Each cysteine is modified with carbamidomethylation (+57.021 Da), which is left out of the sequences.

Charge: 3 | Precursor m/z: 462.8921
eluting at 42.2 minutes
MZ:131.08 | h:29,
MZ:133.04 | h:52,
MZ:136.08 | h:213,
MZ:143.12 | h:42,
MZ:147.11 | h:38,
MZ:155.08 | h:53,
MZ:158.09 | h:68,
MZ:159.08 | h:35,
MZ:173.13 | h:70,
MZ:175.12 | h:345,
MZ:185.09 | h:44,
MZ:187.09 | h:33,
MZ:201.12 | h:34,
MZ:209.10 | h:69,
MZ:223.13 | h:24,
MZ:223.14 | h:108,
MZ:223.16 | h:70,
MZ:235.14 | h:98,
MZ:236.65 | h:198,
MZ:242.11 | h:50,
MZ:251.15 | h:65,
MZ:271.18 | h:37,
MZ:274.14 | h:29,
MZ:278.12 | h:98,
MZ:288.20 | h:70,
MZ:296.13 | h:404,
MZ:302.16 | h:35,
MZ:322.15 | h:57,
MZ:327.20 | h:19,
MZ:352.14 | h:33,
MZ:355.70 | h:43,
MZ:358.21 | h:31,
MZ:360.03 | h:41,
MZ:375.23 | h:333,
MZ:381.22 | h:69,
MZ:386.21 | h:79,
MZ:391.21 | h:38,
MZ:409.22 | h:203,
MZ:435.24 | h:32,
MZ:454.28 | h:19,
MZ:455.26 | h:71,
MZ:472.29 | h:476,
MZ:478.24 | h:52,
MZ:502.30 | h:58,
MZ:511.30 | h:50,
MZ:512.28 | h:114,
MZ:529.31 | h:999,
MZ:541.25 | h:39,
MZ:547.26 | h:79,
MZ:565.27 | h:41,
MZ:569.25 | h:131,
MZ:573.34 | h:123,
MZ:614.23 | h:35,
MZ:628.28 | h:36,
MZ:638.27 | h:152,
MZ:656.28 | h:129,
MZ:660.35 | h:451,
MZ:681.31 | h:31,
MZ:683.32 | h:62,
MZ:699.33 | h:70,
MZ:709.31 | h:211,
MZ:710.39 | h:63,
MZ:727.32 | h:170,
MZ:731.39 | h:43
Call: SAHICSAMGPSIR
How sure: firm, 99%
Elemental formula: C56H95N19O18S2
Theoretical neutral mass: 1385.6544 Da
Mass error: +0.1 ppm
Matched intensity: 79%
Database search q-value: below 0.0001
From protein: Ribosomal protein (KK1_021573, A0A151TLS8)
Residues: 316-328
Protein's organism: Cajanus cajan
Measured neutral mass: 1385.654 Da
Order not fixed by the main ion series: S1-A2
Peak annotations:
MZ:131.08 | h:29 | ann:a2,
MZ:133.04 | h:52 | ann:imm. C(cam),
MZ:136.08 | h:213 | ann:?,
MZ:143.12 | h:42 | ann:?,
MZ:147.11 | h:38 | ann:?,
MZ:155.08 | h:53 | ann:int. GP,
MZ:158.09 | h:68 | ann:y1-NH3,
MZ:159.08 | h:35 | ann:b2,
MZ:173.13 | h:70 | ann:int. SI-CO,
MZ:175.12 | h:345 | ann:y1,
MZ:185.09 | h:44 | ann:int. PS,
MZ:187.09 | h:33 | ann:?,
MZ:201.12 | h:34 | ann:int. SI,
MZ:209.10 | h:69 | ann:int. AH,
MZ:223.13 | h:24 | ann:?,
MZ:223.14 | h:108 | ann:?,
MZ:223.16 | h:70 | ann:int. HI-CO,
MZ:235.14 | h:98 | ann:?,
MZ:236.65 | h:198 | ann:y4^2,
MZ:242.11 | h:50 | ann:int. GPS,
MZ:251.15 | h:65 | ann:int. HI,
MZ:271.18 | h:37 | ann:y2-NH3,
MZ:274.14 | h:29 | ann:?,
MZ:278.12 | h:98 | ann:b3-H2O,
MZ:288.20 | h:70 | ann:y2,
MZ:296.13 | h:404 | ann:b3,
MZ:302.16 | h:35 | ann:?,
MZ:322.15 | h:57 | ann:?,
MZ:327.20 | h:19 | ann:?,
MZ:352.14 | h:33 | ann:?,
MZ:355.70 | h:43 | ann:?,
MZ:358.21 | h:31 | ann:y3-NH3,
MZ:360.03 | h:41 | ann:?,
MZ:375.23 | h:333 | ann:y3,
MZ:381.22 | h:69 | ann:a4,
MZ:386.21 | h:79 | ann:?,
MZ:391.21 | h:38 | ann:b4-H2O,
MZ:409.22 | h:203 | ann:b4,
MZ:435.24 | h:32 | ann:?,
MZ:454.28 | h:19 | ann:y4-H2O,
MZ:455.26 | h:71 | ann:y4-NH3,
MZ:472.29 | h:476 | ann:y4,
MZ:478.24 | h:52 | ann:?,
MZ:502.30 | h:58 | ann:?,
MZ:511.30 | h:50 | ann:y5-H2O,
MZ:512.28 | h:114 | ann:y5-NH3,
MZ:529.31 | h:999 | ann:y5,
MZ:541.25 | h:39 | ann:a5,
MZ:547.26 | h:79 | ann:?,
MZ:565.27 | h:41 | ann:?,
MZ:569.25 | h:131 | ann:b5,
MZ:573.34 | h:123 | ann:?,
MZ:614.23 | h:35 | ann:?,
MZ:628.28 | h:36 | ann:a6,
MZ:638.27 | h:152 | ann:b6-H2O,
MZ:656.28 | h:129 | ann:b6,
MZ:660.35 | h:451 | ann:y6,
MZ:681.31 | h:31 | ann:?,
MZ:683.32 | h:62 | ann:?,
MZ:699.33 | h:70 | ann:a7,
MZ:709.31 | h:211 | ann:b7-H2O,
MZ:710.39 | h:63 | ann:?,
MZ:727.32 | h:170 | ann:b7,
MZ:731.39 | h:43 | ann:y7

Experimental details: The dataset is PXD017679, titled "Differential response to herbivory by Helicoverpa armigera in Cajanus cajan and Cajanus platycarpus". Sampled organism(s): Cajanus cajan. Sample details: material: leaf. Digestion of the proteins employed trypsin. Which instrument? Q Exactive HF.